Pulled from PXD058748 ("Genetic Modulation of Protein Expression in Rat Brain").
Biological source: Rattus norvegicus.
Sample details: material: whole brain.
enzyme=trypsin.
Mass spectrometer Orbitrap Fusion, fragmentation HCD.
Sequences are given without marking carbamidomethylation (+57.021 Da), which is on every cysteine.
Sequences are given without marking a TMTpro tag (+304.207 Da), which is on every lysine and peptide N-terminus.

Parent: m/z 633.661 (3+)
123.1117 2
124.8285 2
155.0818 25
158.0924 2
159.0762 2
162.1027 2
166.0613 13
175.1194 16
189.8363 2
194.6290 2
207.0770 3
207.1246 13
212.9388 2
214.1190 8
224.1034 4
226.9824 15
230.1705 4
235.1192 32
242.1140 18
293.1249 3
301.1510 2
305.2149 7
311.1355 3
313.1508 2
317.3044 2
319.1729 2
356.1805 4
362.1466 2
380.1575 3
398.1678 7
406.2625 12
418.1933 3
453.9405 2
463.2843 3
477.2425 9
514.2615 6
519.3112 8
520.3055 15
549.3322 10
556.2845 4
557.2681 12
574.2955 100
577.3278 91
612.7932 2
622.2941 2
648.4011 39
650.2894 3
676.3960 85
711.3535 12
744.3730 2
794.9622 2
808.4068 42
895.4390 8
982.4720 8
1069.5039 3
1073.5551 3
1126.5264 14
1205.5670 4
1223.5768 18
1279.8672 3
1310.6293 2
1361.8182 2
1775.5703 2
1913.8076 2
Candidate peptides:
1) TGGGVPGSSSPHPGTGSR [99%]
Modified residues: only the fixed ones
Matched intensity: 85%
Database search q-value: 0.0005
From protein: Arf-GAP with GTPase, ANK repeat and PH domain-containing protein 2 (Agap2, Q8CGU4)
Position in protein: 159-176
Protein's organism: Rattus norvegicus
Neutral mass: 1897.961 Da
Stretches of unproven order: G14-T15, G16-S17
Peak assignments:
175.1194 → y1
319.1729 → y3
477.2425 → y5
574.2955 → y6
711.3535 → y7
356.1805 → y7^2
808.4068 → y8
895.4390 → y9
982.4720 → y10
1069.5039 → y11
1126.5264 → y12
1223.5768 → y13
406.2625 → b1
463.2843 → b2
520.3055 → b3
577.3278 → b4
676.3960 → b5
158.0924 → y1-17
556.2845 → y6-18
557.2681 → y6-17
1205.5670 → y13-18
1073.5551 → b10-18
549.3322 → a4
648.4011 → a5
155.0818 → internal PG
159.0762 → internal GT
207.1246 → internal PH-28
214.1190 → internal GGV
224.1034 → internal PGS-18
235.1192 → internal PH
242.1140 → internal PGS
313.1508 → internal PGTG
305.2149 → intact tag